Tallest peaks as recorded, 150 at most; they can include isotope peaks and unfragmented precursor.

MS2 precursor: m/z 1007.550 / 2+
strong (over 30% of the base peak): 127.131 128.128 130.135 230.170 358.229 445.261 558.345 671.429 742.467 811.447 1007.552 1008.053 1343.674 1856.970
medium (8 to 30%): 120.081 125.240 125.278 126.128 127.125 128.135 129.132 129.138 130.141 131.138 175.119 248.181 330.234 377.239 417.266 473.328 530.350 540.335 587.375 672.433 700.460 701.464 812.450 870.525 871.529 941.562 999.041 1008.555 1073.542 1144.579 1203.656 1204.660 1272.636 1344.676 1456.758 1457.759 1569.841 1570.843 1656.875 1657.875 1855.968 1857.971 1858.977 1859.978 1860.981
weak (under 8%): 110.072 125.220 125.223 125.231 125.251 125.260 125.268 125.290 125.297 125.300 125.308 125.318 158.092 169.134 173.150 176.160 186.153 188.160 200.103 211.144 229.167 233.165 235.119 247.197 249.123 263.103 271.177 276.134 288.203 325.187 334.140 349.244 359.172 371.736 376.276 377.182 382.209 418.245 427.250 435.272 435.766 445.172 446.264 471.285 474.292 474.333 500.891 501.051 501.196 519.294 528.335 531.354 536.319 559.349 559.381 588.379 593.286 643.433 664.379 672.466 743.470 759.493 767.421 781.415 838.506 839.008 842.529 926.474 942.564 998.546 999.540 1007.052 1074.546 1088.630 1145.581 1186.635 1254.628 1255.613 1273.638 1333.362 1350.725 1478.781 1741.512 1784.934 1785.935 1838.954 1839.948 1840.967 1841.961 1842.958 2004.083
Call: [+229.1629]-QSLLAQAFDFQTFLR
Estimated confidence: firm, 99%
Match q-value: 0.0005
Observed mass: 2013.085 Da
Marked peaks:
1007.552 → precursor^2
811.447 → y6
1008.053 → precursor^2 13C
558.345 → b3
671.429 → b4
230.170 → cleaved tag
445.261 → b2
358.229 → b1
130.135 → reporter ion
1343.674 → y11
128.128 → reporter ion
127.131 → reporter ion
742.467 → b5
130.141 → reporter ion
870.525 → b6
1656.875 → y14
812.450 → y6 13C
175.119 → y1
1203.656 → b9
128.135 → reporter ion
129.138 → reporter ion
330.234 → a1
127.125 → reporter ion
1456.758 → y12
131.138 → reporter ion
530.350 → a3
126.128 → reporter ion
1344.676 → y11 13C
1657.875 → y14 13C
120.081 → imm F
1144.579 → y9
941.562 → b7
129.132 → reporter ion
1457.759 → y12 13C
1272.636 → y10
999.041 → precursor-NH3^2
1569.841 → y13
1008.555 → precursor^2 13C2
417.266 → a2
1204.660 → b9 13C
540.335 → b3-H2O
1073.542 → y8
672.433 → b4 13C
1570.843 → y13 13C
871.529 → b6 13C
999.540 → precursor-NH3^2 13C
743.470 → b5 13C
559.349 → b3 13C
1273.638 → y10 13C
926.474 → y7
271.177 → y2-NH3
643.433 → a4
1145.581 → y9 13C
288.203 → y2
536.319 → y4
1088.630 → b8
418.245 → y3-NH3
435.272 → y3
359.172 → internal FQT-H2O
1255.613 → y10-NH3
427.250 → b2-H2O
334.140 → internal AFD
664.379 → y5
377.182 → internal FQT
942.564 → b7 13C
446.264 → b2 13C
842.529 → a6
158.092 → y1-NH3
998.546 → precursor-H2O^2
263.103 → internal FD
276.134 → internal FQ
1350.725 → b10
1186.635 → b9-NH3
1254.628 → y10-H2O
200.103 → internal AQ
1074.546 → y8 13C
1478.781 → b11
531.354 → a3 13C
249.123 → internal TF
519.294 → y4-NH3

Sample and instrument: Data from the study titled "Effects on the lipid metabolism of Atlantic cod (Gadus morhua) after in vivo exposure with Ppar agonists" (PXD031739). The biological material was derived from Gadus morhua. The digesting enzyme was trypsin. Note that the data were acquired on Q Exactive with HCD fragmentation.